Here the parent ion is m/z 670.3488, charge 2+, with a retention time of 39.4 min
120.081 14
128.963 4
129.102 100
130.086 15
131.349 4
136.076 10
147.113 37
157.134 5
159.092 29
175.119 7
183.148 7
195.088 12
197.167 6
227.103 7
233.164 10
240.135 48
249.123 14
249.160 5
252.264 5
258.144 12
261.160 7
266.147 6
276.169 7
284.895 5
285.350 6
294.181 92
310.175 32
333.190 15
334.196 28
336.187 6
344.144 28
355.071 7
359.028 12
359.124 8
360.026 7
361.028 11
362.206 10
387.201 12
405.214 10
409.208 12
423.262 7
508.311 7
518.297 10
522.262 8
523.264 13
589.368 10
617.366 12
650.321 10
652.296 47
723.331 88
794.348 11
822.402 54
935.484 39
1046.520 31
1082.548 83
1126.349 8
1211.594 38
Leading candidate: KEFLVAGGEDFK (confident, 99%)
Modifications: none
Formula: C62H94N14O19
Precursor error: +0.8 ppm
Cleavages seen: 9 of 11
Protein: Serine-threonine kinase receptor-associated protein (STRAP, Q9Y3F4)
Stretches of unproven order: G7-E9
Peak annotations: 120.081 Imm-F, 129.102 y1-H2O, 130.086 y1-NH3, 147.113 y1, 233.164 internal-FL-CO, 240.135 b2-H2O, 258.144 b2, 261.160 internal-FL, 276.169 y2-H2O, 294.181 y2, 387.201 b3-H2O, 405.214 b3, 409.208 y3, 518.297 b4, 589.368 a5, 617.366 b5, 652.296 y6, 723.331 y7, 822.402 y8, 935.484 y9, 1046.520 b10, 1082.548 y10, 1211.594 y11

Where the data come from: The specimen is from Homo sapiens. Fragmentation: HCD.